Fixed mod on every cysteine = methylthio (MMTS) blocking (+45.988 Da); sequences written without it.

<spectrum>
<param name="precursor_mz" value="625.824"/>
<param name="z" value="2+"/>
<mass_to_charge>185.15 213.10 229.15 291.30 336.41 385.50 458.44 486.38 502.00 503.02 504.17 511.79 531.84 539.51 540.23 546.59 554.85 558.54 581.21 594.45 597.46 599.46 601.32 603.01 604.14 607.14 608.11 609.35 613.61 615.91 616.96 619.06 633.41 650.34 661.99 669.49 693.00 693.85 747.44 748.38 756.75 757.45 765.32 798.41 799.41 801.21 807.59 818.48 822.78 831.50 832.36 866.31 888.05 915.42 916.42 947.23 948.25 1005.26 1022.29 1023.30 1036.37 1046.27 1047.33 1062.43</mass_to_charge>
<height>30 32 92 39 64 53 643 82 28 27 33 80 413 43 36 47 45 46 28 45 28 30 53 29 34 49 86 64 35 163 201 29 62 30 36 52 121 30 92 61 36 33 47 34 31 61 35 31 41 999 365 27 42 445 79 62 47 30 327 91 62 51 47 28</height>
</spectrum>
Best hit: GMFPANFTRPL, confident, 99%
Formula: C58H87N15O14S; Calculated monoisotopic mass: 1249.6278 Da; Intensity explained: 45%; Protein match: Endophilin-A (BEMITA_LOCUS7260, A0A9P0AAH4); Order not fixed by the main ion series: G1-M2, P10-L11
Peaks accounted for: 229.15 is y2, 458.44 is y8++, 486.38 is y4, 504.17 is b5, 511.79 is b9++, 531.84 is y9++, 601.32 is b6-NH3, 616.96 is precursor-H2O++, 633.41 is y5, 747.44 is y6, 765.32 is b7, 818.48 is y7, 866.31 is b8, 915.42 is y8, 916.42 is y8 isotope, 1022.29 is b9, 1023.30 is b9 isotope

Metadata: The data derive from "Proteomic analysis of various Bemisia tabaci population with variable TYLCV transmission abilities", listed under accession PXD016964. The sample was taken from Bemisia tabaci. Proteins were subjected to digestion with trypsin. Instrument of acquisition: LTQ Orbitrap Velos. Fragment tolerance: 0.5 m/z.